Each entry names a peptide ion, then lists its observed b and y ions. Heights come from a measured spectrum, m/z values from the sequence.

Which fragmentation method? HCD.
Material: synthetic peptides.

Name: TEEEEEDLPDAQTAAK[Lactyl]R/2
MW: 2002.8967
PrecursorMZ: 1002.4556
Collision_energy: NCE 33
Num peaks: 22
175.119 7 y1
231.098 14 b2
360.140 9 b3
375.235 3 y2
446.272 5 y3
489.183 7 b4
515.270 2 y9^2
517.309 5 y4
618.225 4 b5
618.357 8 y5
746.416 5 y6
747.268 1 b6
817.453 21 y7
862.295 5 b7
932.480 5 y8
975.379 1 b8
1029.532 100 y9
1142.616 17 y10
1257.643 17 y11
1386.686 10 y12
1515.729 5 y13
1644.771 1 y14

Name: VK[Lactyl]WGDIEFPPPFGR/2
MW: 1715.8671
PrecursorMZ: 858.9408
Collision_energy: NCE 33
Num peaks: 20
175.119 11 y1
232.140 4 y2
300.192 58 b2
379.209 2 y3
476.262 15 y4
486.271 8 b3
543.293 5 b4
573.314 22 y5
616.309 1 y11^2
658.320 4 b5
670.367 100 y6
771.404 2 b6
817.436 35 y7
900.446 2 b7
946.478 30 y8
1047.515 1 b8
1059.562 28 y9
1174.589 10 y10
1231.611 42 y11
1417.690 64 y12

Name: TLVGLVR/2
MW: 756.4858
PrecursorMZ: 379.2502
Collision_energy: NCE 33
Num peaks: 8
175.119 29 y1
215.139 22 b2
274.187 3 y2
314.207 14 b3
387.271 2 y3
444.293 52 y4
543.361 100 y5
656.445 5 y6

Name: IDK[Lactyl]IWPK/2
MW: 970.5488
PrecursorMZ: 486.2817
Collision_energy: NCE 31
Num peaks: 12
147.113 100 y1
229.118 25 b2
244.166 55 y2
364.703 2 b5^2
372.226 9 y5^2
429.234 59 b3
430.245 40 y3
542.318 8 b4
543.329 13 y4
728.398 4 b5
743.445 25 y5
858.472 42 y6

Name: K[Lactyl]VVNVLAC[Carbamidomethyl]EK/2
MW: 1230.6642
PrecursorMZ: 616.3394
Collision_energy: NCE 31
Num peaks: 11
147.113 74 y1
276.155 24 y2
300.192 100 b2
310.657 1 y5^2
399.260 18 b3
507.223 3 y4
513.303 6 b4
612.372 13 b5
725.456 1 b6
956.523 5 b8
1085.566 1 b9

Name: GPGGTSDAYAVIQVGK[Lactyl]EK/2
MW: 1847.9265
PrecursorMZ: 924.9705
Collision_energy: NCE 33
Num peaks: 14
147.113 48 y1
155.081 8 b2
212.103 41 b3
370.172 9 b5
476.271 14 y3
533.293 100 y4
632.361 43 y5
760.420 23 y6
873.504 42 y7
972.572 20 y8
1043.609 34 y9
1206.673 41 y10
1479.769 15 y13
1694.859 9 y16

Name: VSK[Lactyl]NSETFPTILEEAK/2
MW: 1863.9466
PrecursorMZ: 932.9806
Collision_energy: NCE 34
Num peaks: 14
147.113 38 y1
187.108 10 b2
218.150 21 y2
476.235 27 y4
501.267 12 b4
589.319 40 y5
702.403 10 y6
803.451 11 y7
900.504 100 y8
1047.572 40 y9
1148.620 29 y10
1277.662 19 y11
1364.694 46 y12
1478.737 12 y13

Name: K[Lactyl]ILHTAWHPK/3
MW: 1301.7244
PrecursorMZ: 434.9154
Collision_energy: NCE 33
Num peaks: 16
147.113 35 y1
244.166 100 y2
282.679 15 b4^2
314.207 27 b2
381.224 14 y3
427.292 12 b3
438.727 26 y7^2
551.811 4 y9^2
564.350 10 b4
567.304 12 y4
638.341 18 y5
665.398 6 b5
736.435 7 b6
739.389 35 y6
876.448 5 y7
922.515 7 b7

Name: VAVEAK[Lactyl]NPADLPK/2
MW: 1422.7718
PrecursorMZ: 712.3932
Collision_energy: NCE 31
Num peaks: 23
147.113 9 y1
171.113 100 b2
244.166 62 y2
270.181 36 b3
357.250 20 y3
399.224 18 b4
470.261 3 b5
472.277 15 y4
477.766 2 y8^2
513.285 5 y9^2
543.314 5 y5
577.806 3 y10^2
627.340 4 y11^2
640.366 78 y6
670.377 9 b6
754.409 54 y7
784.420 3 b7
954.525 30 y8
1025.563 53 y9
1067.537 1 b10
1154.605 41 y10
1253.674 9 y11
1324.711 2 y12